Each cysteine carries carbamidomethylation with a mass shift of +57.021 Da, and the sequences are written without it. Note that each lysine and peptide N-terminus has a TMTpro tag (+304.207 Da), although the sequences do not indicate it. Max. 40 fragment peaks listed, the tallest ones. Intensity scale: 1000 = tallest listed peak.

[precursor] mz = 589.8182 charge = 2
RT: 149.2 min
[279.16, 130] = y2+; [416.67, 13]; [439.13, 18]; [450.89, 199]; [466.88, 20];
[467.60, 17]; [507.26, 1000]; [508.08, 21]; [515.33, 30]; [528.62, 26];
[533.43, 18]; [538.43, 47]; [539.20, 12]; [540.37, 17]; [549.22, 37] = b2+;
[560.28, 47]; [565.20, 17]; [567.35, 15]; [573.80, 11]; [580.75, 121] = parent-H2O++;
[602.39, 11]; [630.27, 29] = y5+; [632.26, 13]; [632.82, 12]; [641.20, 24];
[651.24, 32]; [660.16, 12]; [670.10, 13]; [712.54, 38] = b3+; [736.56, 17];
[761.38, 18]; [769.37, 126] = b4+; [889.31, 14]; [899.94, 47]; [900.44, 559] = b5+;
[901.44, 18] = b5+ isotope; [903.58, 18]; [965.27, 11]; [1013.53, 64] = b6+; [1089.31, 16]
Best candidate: LMYGMLF [99%]
Precursor mass error: +1.6 ppm; Share of listed intensity explained: 39%; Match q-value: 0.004; Taxon: Mus musculus; Measured neutral mass: 1177.622 Da; Termini: one end was not made by the enzyme

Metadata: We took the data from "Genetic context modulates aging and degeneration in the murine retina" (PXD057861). The sample material stems from Mus musculus. The sample: material: retina; mixed conditions: nine mouse strains at 4, 12 and 18 months, both sexes, plus pooled carrier channel. The peptides result from digestion with trypsin. Spectra from Orbitrap Eclipse, fragmentation method CID. The fragment scans are low resolution (about ±0.5 m/z).